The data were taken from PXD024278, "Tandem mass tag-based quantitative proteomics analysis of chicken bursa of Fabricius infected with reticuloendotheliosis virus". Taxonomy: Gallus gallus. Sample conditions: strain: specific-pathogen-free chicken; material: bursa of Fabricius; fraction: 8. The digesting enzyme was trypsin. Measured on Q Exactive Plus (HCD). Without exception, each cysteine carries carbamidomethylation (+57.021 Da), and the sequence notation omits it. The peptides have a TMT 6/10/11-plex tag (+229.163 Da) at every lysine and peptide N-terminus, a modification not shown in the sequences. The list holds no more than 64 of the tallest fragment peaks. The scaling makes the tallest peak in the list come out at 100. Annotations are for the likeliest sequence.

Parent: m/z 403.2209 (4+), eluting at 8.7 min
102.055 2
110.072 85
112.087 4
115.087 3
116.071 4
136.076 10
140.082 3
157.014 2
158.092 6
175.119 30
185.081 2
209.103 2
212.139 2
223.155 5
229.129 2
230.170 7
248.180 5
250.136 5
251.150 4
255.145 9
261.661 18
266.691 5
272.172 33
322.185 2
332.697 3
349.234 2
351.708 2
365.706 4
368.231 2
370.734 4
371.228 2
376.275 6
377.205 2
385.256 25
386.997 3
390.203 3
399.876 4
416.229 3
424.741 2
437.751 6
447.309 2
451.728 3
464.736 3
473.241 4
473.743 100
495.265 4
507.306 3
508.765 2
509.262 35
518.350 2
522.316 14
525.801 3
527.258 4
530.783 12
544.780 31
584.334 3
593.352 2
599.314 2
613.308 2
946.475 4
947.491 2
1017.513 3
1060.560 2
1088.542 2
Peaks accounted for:
175.119 → y1 +R
272.172 → y2 +P
385.256 → y3 +L
522.316 → y4 +H
261.661 → y4++
593.352 → y5 +A
332.697 → y6++ +A
365.706 → b4++
416.229 → b5++ +T
946.475 → b6 +D
473.743 → b6++
1017.513 → b7 +A
509.262 → b7++
544.780 → b8++ +A
613.308 → b9++ +H
158.092 → y1-NH3
255.145 → y2-NH3
368.231 → y3-NH3
584.334 → b3-NH3
464.736 → b6-H2O++
209.103 → int AH
223.155 → int HL-CO
251.150 → int HL
322.185 → int AHL
102.055 → imm. E
110.072 → imm. H
112.087 → imm. R-NH3
230.170 → whole tag
Assignment: RTNETDAAHLPR [confident]
Mods: only the fixed ones
Formula: C64[13C]4H113N22[15N]O22
Intensity explained: 78%
Bonds covered: 8 of 11
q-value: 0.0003
Precursor neutral mass: 1608.854 Da
Order taken from the database: R1-E4